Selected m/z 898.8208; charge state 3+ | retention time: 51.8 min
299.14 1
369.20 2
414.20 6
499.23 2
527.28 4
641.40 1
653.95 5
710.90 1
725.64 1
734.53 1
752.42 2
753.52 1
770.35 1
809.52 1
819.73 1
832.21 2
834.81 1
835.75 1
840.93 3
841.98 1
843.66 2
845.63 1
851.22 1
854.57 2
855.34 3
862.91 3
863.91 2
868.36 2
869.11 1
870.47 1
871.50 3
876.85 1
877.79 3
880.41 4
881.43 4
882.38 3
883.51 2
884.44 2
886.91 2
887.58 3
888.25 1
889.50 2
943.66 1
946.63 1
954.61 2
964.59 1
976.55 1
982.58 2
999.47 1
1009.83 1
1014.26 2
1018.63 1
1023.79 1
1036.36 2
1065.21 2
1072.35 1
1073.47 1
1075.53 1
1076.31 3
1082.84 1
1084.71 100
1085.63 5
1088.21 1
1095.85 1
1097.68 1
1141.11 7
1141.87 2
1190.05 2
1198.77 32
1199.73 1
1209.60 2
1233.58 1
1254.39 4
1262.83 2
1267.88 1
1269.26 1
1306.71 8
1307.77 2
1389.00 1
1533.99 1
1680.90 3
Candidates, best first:
* [Carbamidomethyl]-LQDIPYNIFNLPNIVELSVGHNK - fairly confident, 85%
* other - doubtful, 15%
Modifications: carbamidomethylation on the N-terminus
Chemical formula: C123H192N32O36
Calculated mass: 2693.4177 Da
Intensity explained: 59%
Bond coverage: 7 of 22
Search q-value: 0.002
Protein's organism: Homo sapiens
Measured neutral mass: 2693.441 Da
Peak labels: b(3) at 414.20, b(4) at 527.28, y(12)++ at 653.95, y(15)++ at 840.93, y(9) at 982.58, y(18)++ at 1036.36, y(19)++ at 1084.71, y(20)++ at 1141.11, y(21)++ at 1198.77, y(12) at 1306.71, y(12) 13C at 1307.77, y(15) at 1680.90

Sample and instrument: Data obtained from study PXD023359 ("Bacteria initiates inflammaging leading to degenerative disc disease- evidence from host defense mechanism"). The sample was taken from Homo sapiens. The sample: clinical group: herniated disc. Proteolysis was carried out with trypsin. Fragment spectra were generated by CID and measured on LTQ Orbitrap Velos. The fragment scans are low resolution (about ±0.5 m/z).